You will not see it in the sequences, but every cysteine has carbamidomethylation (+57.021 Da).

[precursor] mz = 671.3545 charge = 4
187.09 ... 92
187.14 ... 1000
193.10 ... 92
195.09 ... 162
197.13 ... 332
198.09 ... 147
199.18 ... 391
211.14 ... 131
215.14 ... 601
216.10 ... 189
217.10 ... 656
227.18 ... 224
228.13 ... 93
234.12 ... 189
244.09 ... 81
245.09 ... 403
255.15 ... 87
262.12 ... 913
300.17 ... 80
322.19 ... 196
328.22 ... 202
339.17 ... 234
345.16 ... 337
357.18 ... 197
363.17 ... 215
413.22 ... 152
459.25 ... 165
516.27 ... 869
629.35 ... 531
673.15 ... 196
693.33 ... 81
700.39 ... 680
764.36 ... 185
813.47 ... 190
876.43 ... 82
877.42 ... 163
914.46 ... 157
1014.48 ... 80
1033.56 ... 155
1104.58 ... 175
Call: FNTILIDFDRDIWGYIALGHFR
Match probability: 90%
Calculated mass: 2681.3754 Da
Mass error: +5.0 ppm
Explained intensity: 74%
Cleavages seen: 9 of 21
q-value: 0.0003
Measured neutral mass: 2681.389 Da
Residues whose order the peaks leave open: F1-N2, I4-W13, G14-Y15, F21-R22
Peak labels:
187.09 ... 92 unknown
187.14 ... 1000 internal TI-CO
193.10 ... 92 unknown
195.09 ... 162 internal GH
197.13 ... 332 internal TI-H2O
198.09 ... 147 internal NT-H2O
199.18 ... 391 internal IL-CO
211.14 ... 131 unknown
215.14 ... 601 internal TI
216.10 ... 189 internal NT
217.10 ... 656 unknown
227.18 ... 224 internal IL
228.13 ... 93 unknown
234.12 ... 189 a(2)
244.09 ... 81 unknown
245.09 ... 403 b(2)-NH3
255.15 ... 87 unknown
262.12 ... 913 b(2)
300.17 ... 80 internal IW
322.19 ... 196 y(2)
328.22 ... 202 internal TIL
339.17 ... 234 unknown
345.16 ... 337 b(3)-H2O
357.18 ... 197 unknown
363.17 ... 215 b(3)
413.22 ... 152 unknown
459.25 ... 165 y(3)
516.27 ... 869 y(4)
629.35 ... 531 y(5)
673.15 ... 196 unknown
693.33 ... 81 unknown
700.39 ... 680 y(6)
764.36 ... 185 unknown
813.47 ... 190 y(7)
876.43 ... 82 unknown
877.42 ... 163 unknown
914.46 ... 157 unknown
1014.48 ... 80 unknown
1033.56 ... 155 y(9)
1104.58 ... 175 unknown

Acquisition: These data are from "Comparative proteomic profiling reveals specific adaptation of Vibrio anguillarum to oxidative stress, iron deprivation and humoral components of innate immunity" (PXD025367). The specimen is from Vibrio anguillarum. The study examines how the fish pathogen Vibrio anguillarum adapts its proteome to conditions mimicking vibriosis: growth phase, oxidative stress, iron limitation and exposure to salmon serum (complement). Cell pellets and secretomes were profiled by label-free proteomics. Proteolysis: trypsin. The mass spectrometer used was Q Exactive, with HCD as the fragmentation method.